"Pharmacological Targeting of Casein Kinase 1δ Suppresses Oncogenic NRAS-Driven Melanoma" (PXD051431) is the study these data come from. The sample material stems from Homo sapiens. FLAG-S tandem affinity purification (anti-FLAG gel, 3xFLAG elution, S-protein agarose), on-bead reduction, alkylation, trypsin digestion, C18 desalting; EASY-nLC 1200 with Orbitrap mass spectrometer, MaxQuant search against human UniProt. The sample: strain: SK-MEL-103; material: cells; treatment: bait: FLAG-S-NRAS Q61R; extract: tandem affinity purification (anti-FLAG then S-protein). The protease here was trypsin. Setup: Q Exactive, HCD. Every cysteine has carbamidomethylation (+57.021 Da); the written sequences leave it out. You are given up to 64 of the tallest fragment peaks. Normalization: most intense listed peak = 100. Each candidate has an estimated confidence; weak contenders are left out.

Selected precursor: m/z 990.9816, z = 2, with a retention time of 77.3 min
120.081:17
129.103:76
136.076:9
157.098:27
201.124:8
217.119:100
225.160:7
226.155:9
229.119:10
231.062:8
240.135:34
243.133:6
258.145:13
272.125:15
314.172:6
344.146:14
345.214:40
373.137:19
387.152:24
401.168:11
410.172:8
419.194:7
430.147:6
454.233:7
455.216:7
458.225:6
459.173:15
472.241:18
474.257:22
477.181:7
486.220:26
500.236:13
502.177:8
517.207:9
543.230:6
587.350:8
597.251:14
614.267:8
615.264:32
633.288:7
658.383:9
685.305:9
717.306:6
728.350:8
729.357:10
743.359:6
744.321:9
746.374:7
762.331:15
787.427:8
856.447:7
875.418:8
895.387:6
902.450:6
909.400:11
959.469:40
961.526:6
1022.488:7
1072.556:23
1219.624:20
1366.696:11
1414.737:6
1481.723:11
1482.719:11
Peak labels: y2 217.12 | y3 345.21 | y4 474.26 | y6 658.38 | y7 787.43 | y8 902.45 | y9 959.47 | y10 1072.56 | y11 1219.62 | y12 1366.70 | y13 1481.72 | b2 157.10 | b3 272.13 | b4 387.15 | b5 500.24 | b6 615.26 | b7 762.33 | b8 909.40 | b9 1022.49 | b6-H2O 597.25 | b7-H2O 744.32 | a2 129.10 | a5 472.24 | DL-CO internal 201.12 | KP internal 226.16 | DL internal 229.12 | DD internal 231.06 | EK-H2O internal 240.14 | IE internal 243.13 | EK internal 258.15 | EAI internal 314.17 | DDL internal 344.15 | GDEA internal 373.14 | DFF internal 410.17 | DDLD internal 459.17 | imm(F) 120.08 | y13 M+1 1482.72
Peptide call: GVDDLDFFIGDEAIEKPT
Confidence: 99%
Alternative assignments: -
Chemical formula: C89H133N19O32; Monoisotopic mass: 1979.9364 Da; Share of listed intensity explained: 77%; Bonds covered: 14 of 17; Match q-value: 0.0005; Protein: Actin-related protein 3 (ACTR3, P61158); Protein positions: 54-71; Measured neutral mass: 1979.949 Da; Order not fixed by the main ion series: G1-V2, A13-I14, P17-T18